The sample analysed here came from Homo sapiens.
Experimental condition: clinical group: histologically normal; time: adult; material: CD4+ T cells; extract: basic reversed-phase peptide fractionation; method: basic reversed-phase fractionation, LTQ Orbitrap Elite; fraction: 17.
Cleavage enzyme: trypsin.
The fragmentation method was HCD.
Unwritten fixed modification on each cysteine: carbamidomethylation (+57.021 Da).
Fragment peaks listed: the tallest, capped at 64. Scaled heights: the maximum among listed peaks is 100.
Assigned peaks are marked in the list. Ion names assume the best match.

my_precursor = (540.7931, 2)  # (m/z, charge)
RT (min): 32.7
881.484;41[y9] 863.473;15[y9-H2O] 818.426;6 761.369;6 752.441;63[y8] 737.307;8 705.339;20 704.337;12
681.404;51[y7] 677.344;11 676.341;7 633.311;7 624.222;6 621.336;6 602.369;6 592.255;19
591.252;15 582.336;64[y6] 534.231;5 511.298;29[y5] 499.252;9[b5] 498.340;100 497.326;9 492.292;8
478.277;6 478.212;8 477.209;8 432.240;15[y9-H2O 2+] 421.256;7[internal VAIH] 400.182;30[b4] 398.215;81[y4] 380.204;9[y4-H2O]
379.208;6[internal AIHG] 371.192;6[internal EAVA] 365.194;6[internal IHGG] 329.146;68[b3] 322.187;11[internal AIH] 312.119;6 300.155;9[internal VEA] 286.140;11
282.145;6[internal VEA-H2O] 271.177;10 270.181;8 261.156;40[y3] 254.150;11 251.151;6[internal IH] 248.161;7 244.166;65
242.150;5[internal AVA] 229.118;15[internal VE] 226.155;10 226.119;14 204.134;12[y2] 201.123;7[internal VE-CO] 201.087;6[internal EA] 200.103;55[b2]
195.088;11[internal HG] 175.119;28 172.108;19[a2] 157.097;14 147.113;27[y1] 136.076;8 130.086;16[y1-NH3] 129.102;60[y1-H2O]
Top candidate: [Carbamyl]-GVEAVAIHGGK (99%)
Modifications: carbamylation on the N-terminus; Chemical formula: C46H77N15O15; Explained intensity: 63%; Protein: Probable ATP-dependent RNA helicase DDX41 (DDX41, Q9UJV9); Protein positions: 456-466; Taxon: Homo sapiens; Neutral mass: 1079.572 Da